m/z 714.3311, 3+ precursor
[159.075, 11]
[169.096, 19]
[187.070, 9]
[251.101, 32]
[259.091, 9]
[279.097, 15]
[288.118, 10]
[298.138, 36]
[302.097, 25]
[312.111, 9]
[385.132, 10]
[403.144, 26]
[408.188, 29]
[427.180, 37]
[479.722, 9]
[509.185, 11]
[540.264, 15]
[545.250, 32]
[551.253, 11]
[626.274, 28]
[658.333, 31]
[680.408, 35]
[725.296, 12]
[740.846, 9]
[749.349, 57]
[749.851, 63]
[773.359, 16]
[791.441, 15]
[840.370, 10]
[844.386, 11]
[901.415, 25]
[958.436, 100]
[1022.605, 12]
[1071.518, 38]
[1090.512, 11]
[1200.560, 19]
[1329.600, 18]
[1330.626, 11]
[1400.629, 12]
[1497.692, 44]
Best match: AATGEDVPAEELGGADLHC[+71.0371]SK
Probability correct: 0.75
Other candidates: another sequence or form 0.25
Precursor neutral mass: 2139.971 Da
Annotation: y9 958.436 | y14 2+ iso1 749.851 | y14 2+ 749.349 | y14 1497.692 | y10 1071.518 | int PAEE 427.180 | int PAE 298.138 | y4 545.250 | y5 658.333 | y3 408.188 | b7-H2O 626.274 | int TGED 403.144 | y8 901.415 | int GED 302.097 | int PA 169.096 | y11 1200.560 | y12 1329.600 | y6 773.359 | int PAEEL 540.264 | y13 1400.629 | y7 844.386 | int TG 159.075 | int TGE 288.118 | int EE 259.091 | y14-NH3 2+ 740.846 | y9 2+ 479.722 | int HC[+71.0371] 312.111 | int GE 187.070

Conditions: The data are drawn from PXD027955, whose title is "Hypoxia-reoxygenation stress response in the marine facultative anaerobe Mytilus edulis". The origin of the sample is Mytilus edulis. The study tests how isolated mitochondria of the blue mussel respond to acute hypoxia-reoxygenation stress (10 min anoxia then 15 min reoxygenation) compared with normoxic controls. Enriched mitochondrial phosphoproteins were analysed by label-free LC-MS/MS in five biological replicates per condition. Experimental condition: material: digestive gland mitochondria; extract: phosphoprotein enrichment; treatment: normoxic control. Peptides were produced with trypsin as the protease. Measured on Q Exactive.